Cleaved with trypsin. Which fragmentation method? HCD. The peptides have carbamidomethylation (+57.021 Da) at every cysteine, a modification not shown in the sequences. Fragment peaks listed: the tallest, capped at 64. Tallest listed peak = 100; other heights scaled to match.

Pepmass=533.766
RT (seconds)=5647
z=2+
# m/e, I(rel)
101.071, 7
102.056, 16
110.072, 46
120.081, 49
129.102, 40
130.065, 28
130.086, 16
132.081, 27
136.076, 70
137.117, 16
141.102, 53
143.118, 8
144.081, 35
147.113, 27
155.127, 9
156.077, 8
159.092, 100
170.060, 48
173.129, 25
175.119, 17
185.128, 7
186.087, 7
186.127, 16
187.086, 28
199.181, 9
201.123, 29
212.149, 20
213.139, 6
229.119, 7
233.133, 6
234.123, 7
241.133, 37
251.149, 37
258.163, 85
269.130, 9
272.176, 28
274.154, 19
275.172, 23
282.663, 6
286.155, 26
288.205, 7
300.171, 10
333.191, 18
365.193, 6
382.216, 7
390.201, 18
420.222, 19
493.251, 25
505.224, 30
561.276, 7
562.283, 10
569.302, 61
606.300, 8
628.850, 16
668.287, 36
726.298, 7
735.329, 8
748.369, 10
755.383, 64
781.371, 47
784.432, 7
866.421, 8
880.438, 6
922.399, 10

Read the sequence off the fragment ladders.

The neutral mass calculated from the precursor m/z 533.766 and charge 2+ is 1065.517 Da.

Start at 19.018 (water plus a proton) and follow the y series from the C-terminus:
y1 147.113: +128.095 = K
y2 275.172: +128.059 = Q
y3 390.201: +115.029 = D
y4 505.224: +115.023 = perhaps D
y5 668.287: +163.063 = Y
y6 781.371: +113.084 = L/I
y7 880.438: +99.067 = V
Gap from the last y ion to MH+: 186.09 = W

Result: WVLY(115.023 Da)DQK, incomplete where a mass is shown. L is written for L/I.

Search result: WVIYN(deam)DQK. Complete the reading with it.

115.023 = N(deam) (calculated 115.027)
Calculated mass 1065.513 Da; observed 1065.517 Da.

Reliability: 99%
Fragment annotation: Imm-W 159.092, a2 258.163, Imm-Y 136.076, y6 781.371, y1-H2O 129.102, y5 668.287, y4 505.224, y1 147.113, b2 286.155, y2 275.172, y3 390.201, y1-NH3 130.086, Imm-Q 101.071, y7 880.438